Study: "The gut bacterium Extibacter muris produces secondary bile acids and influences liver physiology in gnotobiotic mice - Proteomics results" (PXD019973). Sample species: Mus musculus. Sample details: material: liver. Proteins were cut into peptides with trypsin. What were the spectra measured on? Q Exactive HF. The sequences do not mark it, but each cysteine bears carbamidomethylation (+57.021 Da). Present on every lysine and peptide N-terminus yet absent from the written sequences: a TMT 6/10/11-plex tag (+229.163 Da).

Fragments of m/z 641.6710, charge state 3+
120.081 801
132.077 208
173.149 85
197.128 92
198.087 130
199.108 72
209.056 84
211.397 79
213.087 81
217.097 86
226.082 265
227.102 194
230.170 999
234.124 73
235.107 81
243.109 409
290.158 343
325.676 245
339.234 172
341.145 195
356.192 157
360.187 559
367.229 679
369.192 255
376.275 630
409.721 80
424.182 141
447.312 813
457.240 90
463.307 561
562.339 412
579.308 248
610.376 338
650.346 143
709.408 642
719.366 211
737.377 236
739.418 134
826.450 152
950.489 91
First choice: HPDASVNFSEFSK
Match probability: 99%
Competing matches: none found
Molecular formula: C81[13C]8H133N19[15N]2O26
Calculated mass: 1921.9940 Da
Mass error: -1.5 ppm
Share of listed intensity explained: 63%
Backbone bonds with an ion: 10 of 12
Measured neutral mass: 1921.991 Da
Order not shown by the fragments: P2-D3, V6-N7
Peak assignments: 376.28 (y1), 463.31 (y2), 610.38 (y3), 739.42 (y4), 826.45 (y5), 367.23 (b1), 579.31 (b3), 290.16 (b3(2+)), 650.35 (b4), 325.68 (b4(2+)), 737.38 (b5), 369.19 (b5(2+)), 950.49 (b7), 719.37 (b5-H2O), 360.19 (b5-H2O(2+)), 409.72 (b6-H2O(2+)), 339.23 (a1), 213.09 (int PD), 217.10 (int FS-H2O), 235.11 (int FS), 120.08 (imm F), 230.17 (cleaved tag)